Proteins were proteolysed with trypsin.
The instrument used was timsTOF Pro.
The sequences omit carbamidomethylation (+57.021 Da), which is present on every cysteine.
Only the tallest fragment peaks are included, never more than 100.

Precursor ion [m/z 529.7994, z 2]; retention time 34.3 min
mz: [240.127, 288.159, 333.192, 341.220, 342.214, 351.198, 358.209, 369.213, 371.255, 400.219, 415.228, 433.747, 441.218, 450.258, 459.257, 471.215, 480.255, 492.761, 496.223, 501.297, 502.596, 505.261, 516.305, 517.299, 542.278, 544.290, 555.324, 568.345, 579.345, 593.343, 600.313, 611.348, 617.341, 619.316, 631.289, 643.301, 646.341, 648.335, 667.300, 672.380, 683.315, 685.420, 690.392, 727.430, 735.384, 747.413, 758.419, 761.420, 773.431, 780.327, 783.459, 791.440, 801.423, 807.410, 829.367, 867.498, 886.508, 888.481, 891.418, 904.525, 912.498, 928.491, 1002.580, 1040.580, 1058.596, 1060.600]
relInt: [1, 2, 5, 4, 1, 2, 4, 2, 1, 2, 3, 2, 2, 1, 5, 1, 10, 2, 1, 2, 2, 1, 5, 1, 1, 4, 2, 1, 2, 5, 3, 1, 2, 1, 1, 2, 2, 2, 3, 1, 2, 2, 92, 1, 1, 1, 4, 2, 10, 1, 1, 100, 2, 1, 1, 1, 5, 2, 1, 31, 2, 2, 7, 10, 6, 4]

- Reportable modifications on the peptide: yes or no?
  None.

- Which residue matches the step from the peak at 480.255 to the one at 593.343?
  Gap of 113.088 observed, consistent with residue mass 113.084 for leucine or isoleucine (L/I).

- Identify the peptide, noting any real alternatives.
  GPITPLFWK
P(correct): 0.99

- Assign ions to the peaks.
  - y2, 333.192
- a4, 341.220
- b4-H2O, 351.198
- int(PLF), 358.209
- b4, 369.213
- int(TPLF), 459.257
- y3, 480.255
- y8^2, 501.297
- int(PLFW), 544.290
- b6, 579.345
- y4, 593.343
- y5, 690.392
- y6-H2O, 773.431
- y6, 791.440
- y7-H2O, 886.508
- y7, 904.525
- b8, 912.498
- precursor, 1058.596

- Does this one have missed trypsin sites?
  None present.

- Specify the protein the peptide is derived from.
  Glycosyltransferase 2-like domain-containing protein (PDIGIT_LOCUS10895, A0A9W4UKR9), residues 737 to 745.

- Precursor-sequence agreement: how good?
  Calc. m/z 529.8053, error -11.1 ppm.

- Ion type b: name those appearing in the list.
  b4, b6 and b8.